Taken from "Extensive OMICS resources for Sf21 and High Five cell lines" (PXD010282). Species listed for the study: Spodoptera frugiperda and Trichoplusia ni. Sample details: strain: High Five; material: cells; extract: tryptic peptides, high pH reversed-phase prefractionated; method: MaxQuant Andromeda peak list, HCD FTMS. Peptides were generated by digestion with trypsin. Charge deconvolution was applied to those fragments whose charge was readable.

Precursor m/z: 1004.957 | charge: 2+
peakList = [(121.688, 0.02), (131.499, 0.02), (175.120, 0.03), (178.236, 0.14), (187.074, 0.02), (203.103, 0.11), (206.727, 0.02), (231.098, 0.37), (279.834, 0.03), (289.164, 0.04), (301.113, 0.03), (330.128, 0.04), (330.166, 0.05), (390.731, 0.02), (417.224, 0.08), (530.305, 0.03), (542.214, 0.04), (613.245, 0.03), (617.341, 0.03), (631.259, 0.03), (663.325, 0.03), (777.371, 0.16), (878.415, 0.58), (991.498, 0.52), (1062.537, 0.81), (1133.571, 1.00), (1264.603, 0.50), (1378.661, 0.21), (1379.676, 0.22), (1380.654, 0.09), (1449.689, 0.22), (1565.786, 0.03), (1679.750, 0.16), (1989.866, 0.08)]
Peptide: TEVDDANMAAITC[Carbamidomethyl]SLQNR
How sure: near certain
Runners-up: -
Chemical formula: C79H133N25O32S2
Calculated monoisotopic mass: 2007.8990 Da
Matched intensity: 88%
From protein: Ribonucleoside-diphosphate reductase (LOC113497121, A0A7E5VVK6)
Peak assignments:
y1 +R	175.120
y2 +N	289.164
y3 +Q	417.224
y4 +L	530.305
y5 +S	617.341
y6 +C[Carbamidomethyl]	777.371
y7 +T	878.415
y8 +I	991.498
y9 +A	1062.537
y10 +A	1133.571
y11 +M	1264.603
y12 +N	1378.661
y13 +A	1449.689
y15 +DD	1679.750
b2 +TE	231.098
b3 +V	330.166
b6 +DDA	631.259
b5-H2O	542.214
b6-H2O	613.245
a2	203.103
int. DAN	301.113
int. VDD	330.128